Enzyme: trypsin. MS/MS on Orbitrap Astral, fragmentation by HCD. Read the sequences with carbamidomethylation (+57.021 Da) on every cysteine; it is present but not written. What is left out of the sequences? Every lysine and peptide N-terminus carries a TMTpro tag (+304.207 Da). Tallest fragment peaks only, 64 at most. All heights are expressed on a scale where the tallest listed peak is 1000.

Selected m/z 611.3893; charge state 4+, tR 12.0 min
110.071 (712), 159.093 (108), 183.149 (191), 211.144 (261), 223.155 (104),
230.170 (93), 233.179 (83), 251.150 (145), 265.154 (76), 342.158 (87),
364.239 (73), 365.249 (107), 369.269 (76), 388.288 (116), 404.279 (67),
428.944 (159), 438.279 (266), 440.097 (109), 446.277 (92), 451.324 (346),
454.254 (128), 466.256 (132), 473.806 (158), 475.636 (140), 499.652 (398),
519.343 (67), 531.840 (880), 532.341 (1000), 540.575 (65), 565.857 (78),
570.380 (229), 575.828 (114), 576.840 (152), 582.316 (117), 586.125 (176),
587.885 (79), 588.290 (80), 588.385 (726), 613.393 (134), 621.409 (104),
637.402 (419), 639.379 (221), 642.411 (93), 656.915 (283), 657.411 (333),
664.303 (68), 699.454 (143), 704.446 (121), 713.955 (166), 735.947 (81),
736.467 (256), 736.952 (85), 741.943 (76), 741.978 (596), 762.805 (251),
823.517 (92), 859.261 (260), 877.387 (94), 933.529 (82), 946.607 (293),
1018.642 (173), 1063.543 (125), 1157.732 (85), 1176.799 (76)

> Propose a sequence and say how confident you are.
KPLDLHLAPLVWK, secure

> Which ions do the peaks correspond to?
110.071 [immonium H] | 159.093 [immonium W] | 183.149 [int. PL-28] | 211.144 [int. PL] | 223.155 [int. LH-28] | 251.150 [int. LH] | 369.269 [b1^2+] | 438.279 [b6^3+] | 451.324 [y1] | 473.806 [y5^2+] | 499.652 [b8^3+] | 531.840 [b4^2+] | 532.341 [b4^2+ isotope] | 565.857 [y7^2+] | 588.385 [b5^2+] | 637.402 [y2] | 656.915 [b6^2+] | 657.411 [b6^2+ isotope] | 704.446 [b7-18^2+] | 736.467 [y3] | 946.607 [y5]

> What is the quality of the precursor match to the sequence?
We calculate m/z 611.3909, so the error is -2.6 ppm.

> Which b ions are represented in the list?
b1, b4, b5, b6 and b8.